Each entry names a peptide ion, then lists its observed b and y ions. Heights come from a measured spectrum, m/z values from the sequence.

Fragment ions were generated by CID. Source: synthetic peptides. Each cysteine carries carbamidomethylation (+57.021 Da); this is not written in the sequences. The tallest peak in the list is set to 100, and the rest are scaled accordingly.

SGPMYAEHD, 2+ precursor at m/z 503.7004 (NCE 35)
- 242.11 (3) [b3]
- 271.10 (2) [y2]
- 373.15 (4) [b4]
- 400.15 (2) [y3]
- 431.67 (100) [y7^2]
- 437.18 (5) [b8^2]
- 460.18 (8) [y8^2]
- 471.18 (18) [y4]
- 536.22 (8) [b5]
- 607.25 (2) [b6]
- 634.25 (18) [y5]
- 736.30 (1) [b7]
- 765.29 (3) [y6]
- 862.34 (3) [y7]

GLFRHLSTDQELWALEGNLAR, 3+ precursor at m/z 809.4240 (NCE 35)
- 246.16 (2) [y2]
- 359.24 (2) [y3]
- 473.28 (8) [y4]
- 474.28 (3) [b4]
- 514.27 (10) [b9^2]
- 515.28 (4) [y9^2]
- 530.30 (55) [y5]
- 571.82 (2) [y10^2]
- 578.30 (5) [b10^2]
- 611.34 (2) [b5]
- 636.34 (1) [y11^2]
- 642.82 (26) [b11^2]
- 659.35 (47) [y6]
- 699.36 (90) [b12^2]
- 700.37 (15) [y12^2]
- 724.43 (10) [b6]
- 757.88 (2) [y13^2]
- 772.43 (47) [y7]
- 792.40 (87) [b13^2]
- 827.92 (93) [b14^2]
- 843.47 (58) [y8]
- 884.46 (73) [b15^2]
- 912.51 (2) [b8]
- 948.98 (100) [b16^2]
- 977.49 (19) [b17^2]
- 1027.53 (7) [b9]
- 1029.55 (44) [y9]
- 1034.52 (9) [b18^2]
- 1091.06 (28) [b19^2]
- 1126.58 (21) [b20^2]
- 1142.63 (8) [y10]
- 1155.59 (2) [b10]
- 1271.67 (2) [y11]
- 1284.63 (2) [b11]
- 1397.72 (5) [b12]
- 1399.73 (4) [y12]

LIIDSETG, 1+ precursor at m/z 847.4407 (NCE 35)
- 340.26 (3) [b3]
- 455.29 (20) [b4]
- 508.19 (12) [y5]
- 542.32 (15) [b5]
- 621.27 (33) [y6]
- 671.36 (96) [b6]
- 772.41 (100) [b7]

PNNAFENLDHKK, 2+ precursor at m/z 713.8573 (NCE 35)
- 212.10 (9) [b2]
- 275.21 (6) [y2]
- 326.15 (14) [b3]
- 397.18 (20) [b4]
- 412.27 (49) [y3]
- 515.77 (6) [y8^2]
- 527.29 (26) [y4]
- 544.25 (11) [b5]
- 551.29 (3) [y9^2]
- 576.76 (3) [b10^2]
- 608.31 (23) [y10^2]
- 640.80 (100) [b11^2]
- 665.33 (46) [y11^2]
- 673.29 (23) [b6]
- 754.42 (26) [y6]
- 787.34 (6) [b7]
- 883.46 (37) [y7]
- 900.42 (9) [b8]
- 1015.45 (60) [b9]
- 1030.53 (46) [y8]
- 1101.57 (17) [y9]
- 1152.51 (17) [b10]
- 1215.61 (20) [y10]
- 1280.60 (14) [b11]

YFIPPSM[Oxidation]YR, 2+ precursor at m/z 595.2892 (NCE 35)
- 311.14 (43) [b2]
- 335.15 (3) [y5^2]
- 383.68 (62) [y6^2]
- 424.22 (31) [b3]
- 440.22 (11) [y7^2]
- 485.22 (1) [y3]
- 521.28 (1) [b4]
- 572.25 (2) [y4]
- 669.30 (4) [y5]
- 766.36 (100) [y6]
- 879.44 (8) [y7]
- 1015.46 (1) [b8]

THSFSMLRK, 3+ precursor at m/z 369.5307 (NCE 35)
- 120.06 (2) [b2^2]
- 147.11 (4) [y1]
- 208.65 (4) [y3^2]
- 239.11 (31) [b2]
- 274.17 (6) [y4^2]
- 280.63 (3) [b5^2]
- 303.21 (9) [y2]
- 317.69 (10) [y5^2]
- 326.15 (4) [b3]
- 346.15 (2) [b6^2]
- 391.22 (9) [y6^2]
- 416.30 (34) [y3]
- 434.74 (100) [y7^2]
- 473.21 (11) [b4]
- 480.74 (10) [b8^2]
- 503.27 (18) [y8^2]
- 547.34 (12) [y4]
- 560.25 (10) [b5]
- 634.37 (14) [y5]
- 691.29 (2) [b6]

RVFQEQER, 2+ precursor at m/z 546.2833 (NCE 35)
- 175.12 (50) [y1]
- 256.18 (11) [b2]
- 304.16 (7) [y2]
- 330.68 (6) [b5^2]
- 345.16 (1) [y5^2]
- 394.71 (4) [b6^2]
- 403.25 (29) [b3]
- 418.70 (12) [y6^2]
- 432.22 (86) [y3]
- 459.23 (2) [b7^2]
- 468.23 (3) [y7^2]
- 531.30 (49) [b4]
- 561.26 (9) [y4]
- 660.35 (99) [b5]
- 689.32 (15) [y5]
- 788.40 (51) [b6]
- 836.39 (57) [y6]
- 917.45 (100) [b7]
- 935.46 (61) [y7]

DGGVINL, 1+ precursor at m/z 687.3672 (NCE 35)
- 230.08 (4) [b3]
- 246.14 (4) [y2]
- 329.15 (37) [b4]
- 359.23 (38) [y3]
- 442.23 (100) [b5]
- 458.30 (2) [y4]
- 515.32 (4) [y5]
- 556.27 (32) [b6]
- 572.34 (3) [y6]